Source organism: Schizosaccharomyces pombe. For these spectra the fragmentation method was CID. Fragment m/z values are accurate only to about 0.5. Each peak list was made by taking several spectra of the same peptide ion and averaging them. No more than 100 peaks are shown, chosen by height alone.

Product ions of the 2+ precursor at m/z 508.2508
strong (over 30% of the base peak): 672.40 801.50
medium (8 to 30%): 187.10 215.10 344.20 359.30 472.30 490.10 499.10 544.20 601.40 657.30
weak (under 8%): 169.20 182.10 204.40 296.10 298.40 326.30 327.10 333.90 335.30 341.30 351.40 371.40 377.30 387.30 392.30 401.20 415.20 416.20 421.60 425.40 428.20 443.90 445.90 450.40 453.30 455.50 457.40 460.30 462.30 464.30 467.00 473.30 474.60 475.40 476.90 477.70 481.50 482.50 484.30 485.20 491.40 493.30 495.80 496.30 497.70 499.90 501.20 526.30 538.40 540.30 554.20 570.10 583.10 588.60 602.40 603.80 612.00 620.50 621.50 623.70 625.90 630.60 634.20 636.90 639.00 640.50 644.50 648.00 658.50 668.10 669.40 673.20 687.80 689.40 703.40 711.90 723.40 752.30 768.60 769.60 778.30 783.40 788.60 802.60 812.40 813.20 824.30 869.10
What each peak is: y7 at 801.50; y6 at 672.40; y4 at 472.30; precursor-H2O 2+ at 499.10; y3 at 359.30; a2 at 187.10; y5 at 601.40; b2 at 215.10; b6 at 657.30; b5 at 544.20; b3 at 344.20; b4 at 415.20; y7 iso1 at 802.60; y7 2+ at 401.20; y7-H2O at 783.40; y4 iso1 at 473.30; b3-H2O at 326.30; y5 iso1 at 602.40; b4 iso1 at 416.20
Putative peptide: DVEAELPDK [firm]
Modifications: none | Bond coverage: 5 of 8 | From protein: Chromatin structure-remodeling complex subunit snf21 (snf21, Q9UTN6) | Position in protein: 648-656 | Protein's organism: Schizosaccharomyces pombe | Order not shown by the fragments: D1-V2, P7-K9